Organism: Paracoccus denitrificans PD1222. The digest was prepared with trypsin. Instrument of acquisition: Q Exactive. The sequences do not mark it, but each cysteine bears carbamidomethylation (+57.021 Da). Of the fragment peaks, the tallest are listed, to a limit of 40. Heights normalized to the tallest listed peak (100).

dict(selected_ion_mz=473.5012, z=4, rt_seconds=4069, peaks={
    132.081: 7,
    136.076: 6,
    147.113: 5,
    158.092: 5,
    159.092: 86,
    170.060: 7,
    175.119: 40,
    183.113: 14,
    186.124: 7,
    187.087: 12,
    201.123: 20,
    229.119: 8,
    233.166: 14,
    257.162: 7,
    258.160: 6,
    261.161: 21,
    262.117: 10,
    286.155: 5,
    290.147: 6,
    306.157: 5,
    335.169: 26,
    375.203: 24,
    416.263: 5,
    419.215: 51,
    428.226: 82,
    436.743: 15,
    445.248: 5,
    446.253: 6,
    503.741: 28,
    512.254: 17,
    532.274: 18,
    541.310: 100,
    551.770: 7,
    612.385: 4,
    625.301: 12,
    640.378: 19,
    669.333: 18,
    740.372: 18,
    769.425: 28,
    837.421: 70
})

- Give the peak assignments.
  175.119,y1 +R
290.147,y2 +D
532.274,y4 +LE
669.333,y5 +H
335.169,y5++
740.372,y6 +A
837.421,y7 +P
419.215,y7++
512.254,y8++ +W
428.226,b4
541.310,b5 +L
640.378,b6 +V
769.425,b7 +E
158.092,y1-NH3
503.741,y8-NH3++
612.385,a6
201.123,DL-CO internal
229.119,DL internal
258.160,VW-CO internal
286.155,VW internal
306.157,PAH internal
159.092,imm W

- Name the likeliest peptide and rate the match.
  VRGDLVEVWPAHLEDR
Confidence: secure
Other possibilities: none close

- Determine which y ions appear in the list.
  y1, y2, y4, y5, y6, y7 and y8.

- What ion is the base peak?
  The ion b5 gives the peak at m/z 541.310; it corresponds to the first 5 residues (VRGDL), charge 1+.

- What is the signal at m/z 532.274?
  The signal at m/z 532.274 corresponds to y4, namely the last 4 residues (LEDR), charge 1+.

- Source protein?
  UvrABC system protein B (uvrB, A1B1L9), residues 230 to 245.